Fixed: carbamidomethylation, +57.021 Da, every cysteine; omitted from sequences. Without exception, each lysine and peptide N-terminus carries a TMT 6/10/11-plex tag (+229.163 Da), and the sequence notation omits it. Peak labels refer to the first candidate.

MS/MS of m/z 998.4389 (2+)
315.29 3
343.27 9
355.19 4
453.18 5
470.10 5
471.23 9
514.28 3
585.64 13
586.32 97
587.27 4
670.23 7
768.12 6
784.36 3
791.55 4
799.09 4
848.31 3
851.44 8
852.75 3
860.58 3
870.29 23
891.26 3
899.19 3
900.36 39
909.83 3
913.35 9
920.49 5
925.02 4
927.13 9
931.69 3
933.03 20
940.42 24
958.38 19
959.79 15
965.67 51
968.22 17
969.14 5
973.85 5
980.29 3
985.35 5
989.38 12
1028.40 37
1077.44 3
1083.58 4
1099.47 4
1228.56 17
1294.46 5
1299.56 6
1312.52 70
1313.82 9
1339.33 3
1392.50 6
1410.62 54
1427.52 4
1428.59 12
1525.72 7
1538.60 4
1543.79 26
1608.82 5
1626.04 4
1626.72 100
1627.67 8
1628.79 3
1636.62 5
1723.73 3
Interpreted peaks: a1 = 315.29 | b1 = 343.27 | y3-H3PO4 = 355.19 | y4-H3PO4 = 470.10 | b2 = 471.23 | b3 = 586.32 | b3+i = 587.27 | y6-H3PO4 = 670.23 | y6 = 768.12 | b5 = 784.36 | y8-H3PO4 = 870.29 | b6 = 913.35 | y8 = 968.22 | y8+i = 969.14 | y9-H3PO4 = 985.35 | precursor-H2O^2 = 989.38 | b7 = 1028.40 | b8 = 1099.47 | b9 = 1228.56 | b10 = 1299.56 | y12-H3PO4 = 1312.52 | y12-H2O = 1392.50 | y12 = 1410.62 | y13-H3PO4 = 1427.52 | b11 = 1428.59 | b12 = 1543.79 | b13-H3PO4 = 1626.72 | b13-H3PO4+i = 1627.67 | y14-NH3 = 1636.62 | b14-H3PO4 = 1723.73
Sequence: IQDPTEDAEAEDT[+79.9663]PR [confident]
Monoisotopic mass: 1994.8673 Da | Precursor mass error: -2.0 ppm | Explained intensity: 66% | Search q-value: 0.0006 | From protein: Histone-lysine N-methyltransferase NSD2 (NSD2, O96028) | Taxon: Homo sapiens | Observed mass: 1994.863 Da

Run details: The material is from Homo sapiens. Conditions of this sample: strain: HEK293T; material: cells; extract: phosphopeptide enrichment (Fe-NTA); fraction: 1. Proteolysis was carried out with trypsin. The instrument was Orbitrap Fusion Lumos, and the fragmentation method was CID. Low-resolution MS/MS; allow 0.5 m/z on fragment masses.